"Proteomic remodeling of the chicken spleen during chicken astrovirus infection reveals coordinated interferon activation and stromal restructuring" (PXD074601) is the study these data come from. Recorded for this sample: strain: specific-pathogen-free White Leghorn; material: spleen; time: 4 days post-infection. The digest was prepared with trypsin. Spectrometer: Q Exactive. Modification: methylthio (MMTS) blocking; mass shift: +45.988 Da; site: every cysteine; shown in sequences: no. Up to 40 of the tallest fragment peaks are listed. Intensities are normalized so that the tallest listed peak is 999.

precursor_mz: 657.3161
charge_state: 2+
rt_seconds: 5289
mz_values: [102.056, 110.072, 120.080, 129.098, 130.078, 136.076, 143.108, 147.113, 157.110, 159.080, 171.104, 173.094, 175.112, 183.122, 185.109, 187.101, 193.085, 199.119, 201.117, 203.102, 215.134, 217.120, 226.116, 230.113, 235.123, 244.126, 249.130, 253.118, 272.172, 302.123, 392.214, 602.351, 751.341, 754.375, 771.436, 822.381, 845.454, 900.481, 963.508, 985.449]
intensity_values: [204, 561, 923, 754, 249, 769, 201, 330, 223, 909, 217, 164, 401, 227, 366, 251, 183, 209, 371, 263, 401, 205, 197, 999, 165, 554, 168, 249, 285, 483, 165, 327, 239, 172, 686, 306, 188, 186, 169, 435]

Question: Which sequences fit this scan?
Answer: TGAVYACPLSASK
Certainty: very strong, 99%

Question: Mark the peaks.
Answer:
| m/z | ion |
|---|---|
| 136.076 | immonium Y |
| 147.113 | y1 |
| 217.120 | y2-17 |
| 230.113 | b3 |
| 392.214 | y4 |
| 602.351 | y6 |
| 751.341 | y7 |
| 822.381 | y8 |
| 985.449 | y9 |

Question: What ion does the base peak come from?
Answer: m/z: 230.113 | Ion: b3 | Description: the first 3 residues (TGA), charge 1+